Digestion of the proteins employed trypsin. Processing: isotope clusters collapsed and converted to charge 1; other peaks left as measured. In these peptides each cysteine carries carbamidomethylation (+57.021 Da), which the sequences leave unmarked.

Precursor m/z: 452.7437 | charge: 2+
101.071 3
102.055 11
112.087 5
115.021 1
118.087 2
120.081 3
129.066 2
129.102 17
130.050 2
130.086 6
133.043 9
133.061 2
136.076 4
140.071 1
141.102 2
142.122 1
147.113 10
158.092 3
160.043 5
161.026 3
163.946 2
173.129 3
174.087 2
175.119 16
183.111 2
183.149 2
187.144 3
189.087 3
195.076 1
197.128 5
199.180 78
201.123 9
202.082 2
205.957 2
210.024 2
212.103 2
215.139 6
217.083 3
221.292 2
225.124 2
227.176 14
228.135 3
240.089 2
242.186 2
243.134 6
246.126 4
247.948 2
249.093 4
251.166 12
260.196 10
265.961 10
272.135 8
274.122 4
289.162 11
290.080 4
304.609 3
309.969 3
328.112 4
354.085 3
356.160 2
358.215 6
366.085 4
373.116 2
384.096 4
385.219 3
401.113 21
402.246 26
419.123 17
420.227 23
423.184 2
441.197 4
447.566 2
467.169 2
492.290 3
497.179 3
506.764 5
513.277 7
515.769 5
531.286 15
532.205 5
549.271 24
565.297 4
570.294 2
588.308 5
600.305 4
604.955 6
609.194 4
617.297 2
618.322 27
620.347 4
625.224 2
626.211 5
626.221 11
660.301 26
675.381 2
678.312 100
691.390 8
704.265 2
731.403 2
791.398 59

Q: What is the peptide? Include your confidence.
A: LLEECLK (prob. 99%)

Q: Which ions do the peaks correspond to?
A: [(102.055, "imm(E)"), (129.102, "y1-H2O"), (130.086, "y1-NH3"), (133.043, "imm(C(cam))"), (147.113, "y1"), (199.180, "a2"), (215.139, "int(LE-CO)"), (225.124, "int(LE-H2O)"), (227.176, "b2"), (242.186, "y2-H2O"), (243.134, "int(LE)"), (246.126, "int(CL-CO)"), (260.196, "y2"), (274.122, "int(CL)"), (290.080, "int(EC)"), (401.113, "int(EEC-H2O)"), (419.123, "int(EEC)"), (420.227, "y3"), (532.205, "int(LEEC)"), (549.271, "y4"), (660.301, "y5-H2O"), (678.312, "y5"), (791.398, "y6")]

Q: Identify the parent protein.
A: NACHT and WD repeat domain-containing protein 2 (Nwd2, Q6P5U7), residues 105 to 111.

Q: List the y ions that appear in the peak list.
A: y1, y2, y3, y4, y5 and y6.

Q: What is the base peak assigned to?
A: m/z 678.312 corresponds to y5, i.e. the last 5 residues (EECLK), charge 1+.

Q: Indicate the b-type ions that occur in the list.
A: b2.